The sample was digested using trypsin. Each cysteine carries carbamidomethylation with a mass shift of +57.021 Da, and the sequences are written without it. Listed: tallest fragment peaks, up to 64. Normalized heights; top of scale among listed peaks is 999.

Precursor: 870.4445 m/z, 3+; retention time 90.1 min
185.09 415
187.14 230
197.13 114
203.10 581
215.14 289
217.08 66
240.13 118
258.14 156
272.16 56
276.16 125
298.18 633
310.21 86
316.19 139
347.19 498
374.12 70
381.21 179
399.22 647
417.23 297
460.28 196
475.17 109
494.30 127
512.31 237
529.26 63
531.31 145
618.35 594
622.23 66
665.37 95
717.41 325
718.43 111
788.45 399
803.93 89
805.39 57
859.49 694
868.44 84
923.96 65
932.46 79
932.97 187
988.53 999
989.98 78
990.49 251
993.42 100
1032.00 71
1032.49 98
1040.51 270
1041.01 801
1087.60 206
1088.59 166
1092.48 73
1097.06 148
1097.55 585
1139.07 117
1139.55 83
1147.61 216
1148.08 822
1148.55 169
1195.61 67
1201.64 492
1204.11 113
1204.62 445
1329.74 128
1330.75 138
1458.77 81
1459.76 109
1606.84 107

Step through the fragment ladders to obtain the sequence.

The precursor m/z of 870.4445 at charge 3+ translates to a neutral mass of 2608.312 Da.

Reading from the C-terminal end, the y series starts at water plus a proton (19.018):
y2 276.16: +257.14 = a mass that would fit E + K, or R + T
y3 347.19: +71.03 = A
y4 460.28: +113.09 = L/I
y5 531.31: +71.03 = A
y6 618.35: +87.04 = S
y7 717.41: +99.06 = V
y8 788.45: +71.04 = A
y9 859.49: +71.04 = A
y10 988.53: +129.04 = E
y11 1087.60: +99.07 = V
y12 1201.64: +114.04 = N
y13 1329.74: +128.10 = K
y14 1458.77: +129.03 = E
Gap between the last y ion and the whole peptide (MH+): 1150.55 = a stretch that the mass alone does not identify

b ions read from the N-terminal end; the starting point is a proton (1.007):
b2 203.10: +202.09 = a mass that would fit A + M, or T + T
b3 316.19: +113.09 = L/I
b4 417.23: +101.04 = T

Joining the ladders at b 417.23 and y 1458.77: 734.33 = a stretch that the mass alone does not identify

From these steps alone: {202.09}LT{734.33}EKNVEAAVSALA{257.14}. Read L as L or I.

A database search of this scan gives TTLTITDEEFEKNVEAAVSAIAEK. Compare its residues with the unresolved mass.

TT accounts for the 202.09 gap (calc. 202.095).
ITDEEF accounts for the 734.33 gap (calc. 734.312).
EK accounts for the 257.14 gap (calc. 257.138).
Whole peptide: calculated 2608.312 Da, measured 2608.312.

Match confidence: 99%
Annotation: 276.16 = y2, 347.19 = y3, 460.28 = y4, 531.31 = y5, 618.35 = y6, 717.41 = y7, 788.45 = y8, 859.49 = y9, 988.53 = y10, 1087.60 = y11, 1201.64 = y12, 1329.74 = y13, 665.37 = y13 2+, 1458.77 = y14, 932.46 = y17 2+, 989.98 = y18 2+, 1040.51 = y19 2+, 1097.06 = y20 2+, 1204.11 = y22 2+, 203.10 = b2, 316.19 = b3, 417.23 = b4, 258.14 = y2-H2O, 923.96 = y17-NH3 2+, 1032.00 = y19-NH3 2+, 1139.07 = y21-NH3 2+, 1195.61 = y22-NH3 2+, 298.18 = b3-H2O, 399.22 = b4-H2O, 512.31 = b5-H2O, 187.14 = internal TL-CO, 197.13 = internal TL-H2O, 215.14 = internal TL, 217.08 = internal TD, 272.16 = internal SAI, 374.12 = internal DEE, 475.17 = internal TDEE, 1459.76 = y14 M+1